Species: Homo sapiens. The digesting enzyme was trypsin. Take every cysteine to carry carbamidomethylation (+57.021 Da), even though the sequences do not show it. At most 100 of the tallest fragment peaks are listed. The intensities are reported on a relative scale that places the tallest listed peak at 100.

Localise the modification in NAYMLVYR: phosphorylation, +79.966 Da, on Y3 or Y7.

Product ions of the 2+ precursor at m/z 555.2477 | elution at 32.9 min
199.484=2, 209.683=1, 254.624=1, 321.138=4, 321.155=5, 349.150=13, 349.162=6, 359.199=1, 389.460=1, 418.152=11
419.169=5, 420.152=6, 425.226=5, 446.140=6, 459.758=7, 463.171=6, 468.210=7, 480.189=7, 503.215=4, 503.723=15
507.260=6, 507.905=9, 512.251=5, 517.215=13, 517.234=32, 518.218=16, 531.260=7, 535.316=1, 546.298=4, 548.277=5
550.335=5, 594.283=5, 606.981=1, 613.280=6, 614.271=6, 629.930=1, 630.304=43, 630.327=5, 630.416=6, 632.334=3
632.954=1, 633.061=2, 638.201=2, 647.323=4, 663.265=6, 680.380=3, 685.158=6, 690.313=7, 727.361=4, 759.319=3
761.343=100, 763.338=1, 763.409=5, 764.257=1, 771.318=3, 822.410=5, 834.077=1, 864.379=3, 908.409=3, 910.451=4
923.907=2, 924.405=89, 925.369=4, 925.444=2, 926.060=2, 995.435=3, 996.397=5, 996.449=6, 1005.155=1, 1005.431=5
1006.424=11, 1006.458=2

Site: Y7. Peptide: NAYMLVY[+79.9663]R. Putting the modification on Y7 matches b3 at 349.150, y4 at 630.304 and y5 at 761.343; putting it on Y3 does not.

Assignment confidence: 99%
Assignments: a3 321.155; b3 349.150; y2 418.152; b4-NH3 463.171; b4 480.189; int(YMLV) 507.260; y3 517.215; y4-NH3 613.280; y4 630.304; y5 761.343; y6 924.405; y7 995.435